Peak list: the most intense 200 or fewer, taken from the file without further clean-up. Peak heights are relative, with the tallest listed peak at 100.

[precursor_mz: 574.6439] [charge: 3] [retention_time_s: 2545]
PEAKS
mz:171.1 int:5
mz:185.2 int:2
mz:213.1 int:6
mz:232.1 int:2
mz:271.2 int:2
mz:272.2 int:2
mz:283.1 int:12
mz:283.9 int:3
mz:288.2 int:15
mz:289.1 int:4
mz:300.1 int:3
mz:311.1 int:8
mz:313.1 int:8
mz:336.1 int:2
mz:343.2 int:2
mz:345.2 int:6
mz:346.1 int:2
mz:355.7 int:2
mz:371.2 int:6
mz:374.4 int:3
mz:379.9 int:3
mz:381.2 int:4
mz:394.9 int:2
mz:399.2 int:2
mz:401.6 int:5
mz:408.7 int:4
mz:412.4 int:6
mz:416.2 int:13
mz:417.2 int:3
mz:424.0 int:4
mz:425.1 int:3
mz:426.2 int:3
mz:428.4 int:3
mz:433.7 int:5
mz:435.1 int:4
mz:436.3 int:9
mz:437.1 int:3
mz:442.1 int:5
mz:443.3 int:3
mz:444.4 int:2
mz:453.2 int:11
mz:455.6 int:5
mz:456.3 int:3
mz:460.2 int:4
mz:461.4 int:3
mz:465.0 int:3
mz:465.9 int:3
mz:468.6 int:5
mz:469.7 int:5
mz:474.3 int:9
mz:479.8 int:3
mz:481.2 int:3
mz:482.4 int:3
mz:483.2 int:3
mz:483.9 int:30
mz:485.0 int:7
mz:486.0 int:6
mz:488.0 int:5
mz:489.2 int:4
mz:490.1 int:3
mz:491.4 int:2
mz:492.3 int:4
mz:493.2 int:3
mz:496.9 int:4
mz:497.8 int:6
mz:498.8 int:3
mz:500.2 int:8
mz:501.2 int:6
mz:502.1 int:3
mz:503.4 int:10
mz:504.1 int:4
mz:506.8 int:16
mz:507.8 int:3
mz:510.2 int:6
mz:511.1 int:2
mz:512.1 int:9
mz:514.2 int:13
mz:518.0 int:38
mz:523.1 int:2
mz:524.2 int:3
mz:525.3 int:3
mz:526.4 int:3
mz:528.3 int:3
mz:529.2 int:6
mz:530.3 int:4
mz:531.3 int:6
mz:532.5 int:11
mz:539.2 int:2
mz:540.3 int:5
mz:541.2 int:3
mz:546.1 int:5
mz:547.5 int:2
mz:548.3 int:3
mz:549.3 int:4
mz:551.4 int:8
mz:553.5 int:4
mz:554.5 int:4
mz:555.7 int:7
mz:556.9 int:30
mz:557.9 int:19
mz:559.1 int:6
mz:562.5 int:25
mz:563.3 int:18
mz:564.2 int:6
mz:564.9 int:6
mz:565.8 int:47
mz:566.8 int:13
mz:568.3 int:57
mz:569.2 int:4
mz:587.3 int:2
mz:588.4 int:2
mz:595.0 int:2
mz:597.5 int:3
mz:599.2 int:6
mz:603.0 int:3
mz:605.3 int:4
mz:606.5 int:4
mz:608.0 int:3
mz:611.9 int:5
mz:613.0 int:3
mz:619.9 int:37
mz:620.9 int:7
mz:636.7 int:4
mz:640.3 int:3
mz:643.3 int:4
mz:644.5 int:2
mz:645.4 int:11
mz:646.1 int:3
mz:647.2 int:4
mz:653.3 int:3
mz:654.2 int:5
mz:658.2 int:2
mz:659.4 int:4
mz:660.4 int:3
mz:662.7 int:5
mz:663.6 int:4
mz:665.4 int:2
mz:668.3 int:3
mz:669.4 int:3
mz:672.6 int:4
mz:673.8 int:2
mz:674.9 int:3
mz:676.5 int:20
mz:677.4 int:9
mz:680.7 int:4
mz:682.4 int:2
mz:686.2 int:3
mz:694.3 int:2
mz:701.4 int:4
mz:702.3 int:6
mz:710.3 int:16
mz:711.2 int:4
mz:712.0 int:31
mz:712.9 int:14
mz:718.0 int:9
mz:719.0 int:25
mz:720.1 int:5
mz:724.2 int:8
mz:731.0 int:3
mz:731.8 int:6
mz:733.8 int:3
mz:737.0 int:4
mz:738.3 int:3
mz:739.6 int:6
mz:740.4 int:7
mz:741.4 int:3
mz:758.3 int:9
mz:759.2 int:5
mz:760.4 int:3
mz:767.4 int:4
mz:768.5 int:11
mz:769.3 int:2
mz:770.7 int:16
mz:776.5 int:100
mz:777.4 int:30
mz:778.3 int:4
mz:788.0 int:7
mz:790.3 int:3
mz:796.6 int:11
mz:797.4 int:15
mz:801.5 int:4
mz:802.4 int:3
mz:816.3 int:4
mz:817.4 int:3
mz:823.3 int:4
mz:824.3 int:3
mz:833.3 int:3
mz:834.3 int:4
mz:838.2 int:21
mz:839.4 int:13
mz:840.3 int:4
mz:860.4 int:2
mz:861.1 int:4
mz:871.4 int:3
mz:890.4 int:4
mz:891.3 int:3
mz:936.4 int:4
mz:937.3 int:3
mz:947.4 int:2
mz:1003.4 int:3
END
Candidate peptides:
1. AVEAIDEQRPIPDIR (confidence 0.99)
Matched intensity: 28%; Precursor neutral mass: 1720.910 Da; Order not shown by the fragments: A1-V2, E7-R9, P10-I11, P12-D13, I14-R15
Peak identities: 288.2 = y2, 483.9 = b5, 485.0 = b5 13C, 500.2 = y4, 506.8 = b9++, 518.0 = y13+++, 562.5 = y9++, 599.2 = b6, 619.9 = y10++, 676.5 = y11++, 710.3 = y6, 711.2 = y6 13C, 712.0 = y12++, 718.0 = b13++, 776.5 = y13++, 838.2 = b8-H2O, 839.4 = b8-H2O 13C

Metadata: The digestion used trypsin. The peptide ions were fragmented by CID. Low-resolution MS/MS; allow 0.5 m/z on fragment masses.